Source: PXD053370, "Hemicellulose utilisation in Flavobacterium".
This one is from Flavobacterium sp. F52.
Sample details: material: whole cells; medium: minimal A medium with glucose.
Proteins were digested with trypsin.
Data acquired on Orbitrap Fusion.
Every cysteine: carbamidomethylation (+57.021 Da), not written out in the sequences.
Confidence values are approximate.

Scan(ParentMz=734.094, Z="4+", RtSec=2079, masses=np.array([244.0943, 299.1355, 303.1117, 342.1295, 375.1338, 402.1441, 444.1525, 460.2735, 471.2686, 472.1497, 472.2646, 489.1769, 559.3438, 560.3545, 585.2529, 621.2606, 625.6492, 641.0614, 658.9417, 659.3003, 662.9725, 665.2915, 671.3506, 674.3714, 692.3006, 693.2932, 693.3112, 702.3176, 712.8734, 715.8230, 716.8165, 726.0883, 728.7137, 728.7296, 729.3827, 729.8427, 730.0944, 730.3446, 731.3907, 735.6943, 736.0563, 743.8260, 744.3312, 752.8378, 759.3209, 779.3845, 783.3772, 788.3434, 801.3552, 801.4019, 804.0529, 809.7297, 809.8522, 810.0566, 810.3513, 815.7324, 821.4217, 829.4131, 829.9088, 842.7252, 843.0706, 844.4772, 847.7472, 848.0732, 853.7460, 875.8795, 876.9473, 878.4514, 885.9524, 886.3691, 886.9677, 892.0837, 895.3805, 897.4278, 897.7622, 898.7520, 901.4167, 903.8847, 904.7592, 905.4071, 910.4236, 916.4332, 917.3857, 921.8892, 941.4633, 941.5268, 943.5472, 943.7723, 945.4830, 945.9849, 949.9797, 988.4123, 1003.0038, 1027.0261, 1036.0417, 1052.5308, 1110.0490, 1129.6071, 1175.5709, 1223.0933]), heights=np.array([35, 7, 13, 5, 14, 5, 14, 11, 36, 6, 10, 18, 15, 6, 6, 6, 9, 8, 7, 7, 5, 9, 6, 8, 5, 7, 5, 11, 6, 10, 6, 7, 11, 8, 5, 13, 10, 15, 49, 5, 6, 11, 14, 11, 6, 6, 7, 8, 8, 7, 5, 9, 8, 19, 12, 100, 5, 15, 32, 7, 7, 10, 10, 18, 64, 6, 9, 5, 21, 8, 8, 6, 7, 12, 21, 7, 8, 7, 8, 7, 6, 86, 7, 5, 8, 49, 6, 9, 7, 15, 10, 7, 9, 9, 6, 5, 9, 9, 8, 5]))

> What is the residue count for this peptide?
It has 28 residues.

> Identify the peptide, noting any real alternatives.
DAGMNPEDVDHINTHGTSTPLGDVAELK (secure, 99%)

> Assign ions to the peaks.
244.09 [b3], 303.11 [internal-GMN], 342.13 [internal-PED], 375.13 [b4], 460.27 [y4], 471.27 [y9^2], 472.15 [b5-NH3], 489.18 [b5], 559.34 [y5], 674.37 [y6], 712.87 [y14^2], 729.84 [precursor-NH3^4], 730.09 [precursor-NH3^4 isotope], 730.34 [precursor-NH3^4 2nd isotope], 731.39 [y7], 783.38 [y22^3], 815.73 [y23^3], 844.48 [y8], 853.75 [y24^3], 876.95 [y17^2], 897.43 [y25^3], 897.76 [y25^3 isotope], 916.43 [y26^3], 941.53 [y9], 945.48 [y18^2], 945.98 [y18^2 isotope], 988.41 [b19-NH3^2], 1003.00 [y19^2], 1052.53 [y20^2], 1110.05 [y21^2], 1129.61 [y11], 1223.09 [y23^2]

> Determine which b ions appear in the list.
b3, b4 and b5.

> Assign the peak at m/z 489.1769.
At m/z 489.1769: b5, corresponding to the first 5 residues (DAGMN), charge 1+.

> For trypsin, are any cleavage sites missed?
No.